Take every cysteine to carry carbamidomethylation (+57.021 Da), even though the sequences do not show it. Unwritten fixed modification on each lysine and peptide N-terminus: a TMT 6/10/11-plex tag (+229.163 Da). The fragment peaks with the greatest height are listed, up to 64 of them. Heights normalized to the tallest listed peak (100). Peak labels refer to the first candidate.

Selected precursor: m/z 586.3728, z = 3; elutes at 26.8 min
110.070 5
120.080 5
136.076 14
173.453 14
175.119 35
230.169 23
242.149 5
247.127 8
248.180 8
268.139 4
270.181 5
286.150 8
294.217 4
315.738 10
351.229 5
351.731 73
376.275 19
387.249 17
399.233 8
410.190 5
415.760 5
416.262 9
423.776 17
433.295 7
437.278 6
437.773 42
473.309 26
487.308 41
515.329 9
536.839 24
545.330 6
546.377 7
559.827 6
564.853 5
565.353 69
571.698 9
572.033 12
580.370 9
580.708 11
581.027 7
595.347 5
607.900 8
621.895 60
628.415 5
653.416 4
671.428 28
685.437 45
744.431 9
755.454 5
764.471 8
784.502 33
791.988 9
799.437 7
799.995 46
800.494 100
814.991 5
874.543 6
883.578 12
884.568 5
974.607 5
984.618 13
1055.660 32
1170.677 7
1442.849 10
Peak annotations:
175.119,y1 +R
416.262,y3 +LQ
515.329,y4 +V
628.415,y5 +L
685.437,y6 +G
784.502,y7 +V
883.578,y8 +V
984.618,y9 +T
1055.660,y10 +A
1170.677,y11 +D
294.217,b1++ +K
351.731,b2++ +D
387.249,b3++ +A
874.543,b4 +T
437.773,b4++
487.308,b5++ +V
536.839,b6++ +V
565.353,b7++ +G
621.895,b8++ +L
671.428,b9++ +V
286.150,y2-NH3
399.233,y3-NH3
580.370,parent-H2O+++
242.149,int(LQ)
270.181,int(VGL)
230.169,tag ion
580.708,parent-H2O+++ iso1
Potential peptides:
  KDATVVGLVLQR (99%)
Calculated monoisotopic mass: 1756.0976 Da | Precursor error: -0.6 ppm | Bond coverage: 10 of 11 | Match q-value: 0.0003

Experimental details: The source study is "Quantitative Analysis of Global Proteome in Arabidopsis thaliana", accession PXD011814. Derived from Arabidopsis thaliana. Conditions of this sample: material: seedling. Enzyme: trypsin. Recorded with HCD fragmentation (instrument: Q Exactive).